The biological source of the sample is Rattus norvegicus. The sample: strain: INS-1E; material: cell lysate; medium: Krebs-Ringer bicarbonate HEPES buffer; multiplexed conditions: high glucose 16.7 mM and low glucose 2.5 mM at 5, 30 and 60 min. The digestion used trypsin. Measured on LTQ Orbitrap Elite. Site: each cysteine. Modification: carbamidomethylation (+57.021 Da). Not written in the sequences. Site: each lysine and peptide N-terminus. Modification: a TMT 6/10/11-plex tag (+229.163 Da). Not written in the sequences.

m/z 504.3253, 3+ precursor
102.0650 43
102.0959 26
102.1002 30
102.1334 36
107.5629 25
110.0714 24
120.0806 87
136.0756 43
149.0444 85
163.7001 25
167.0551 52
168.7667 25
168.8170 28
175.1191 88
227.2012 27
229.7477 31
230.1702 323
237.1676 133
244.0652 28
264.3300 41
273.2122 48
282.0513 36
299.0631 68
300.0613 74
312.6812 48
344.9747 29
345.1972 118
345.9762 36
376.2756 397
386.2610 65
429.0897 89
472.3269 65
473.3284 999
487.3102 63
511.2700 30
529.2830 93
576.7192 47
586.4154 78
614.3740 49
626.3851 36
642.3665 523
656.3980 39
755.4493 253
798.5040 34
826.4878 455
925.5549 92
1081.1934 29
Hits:
* DPSLLAVIPK (0.99)
Modifications: only the fixed ones | Formula: C65[13C]8H125N13[15N]2O18 | Theoretical neutral mass: 1509.9536 Da | Intensity explained: 70% | Bonds covered: 8 of 9 | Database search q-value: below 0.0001 | Measured neutral mass: 1509.954 Da | Order not shown by the fragments: P2-S3
Ion assignments: 230.1702 whole tag; 237.1676 y2^2; 345.1972 b1; 376.2756 y1; 473.3284 y2; 511.2700 b3-H2O; 529.2830 b3; 586.4154 y3; 614.3740 a4; 642.3665 b4; 755.4493 b5; 826.4878 b6; 925.5549 b7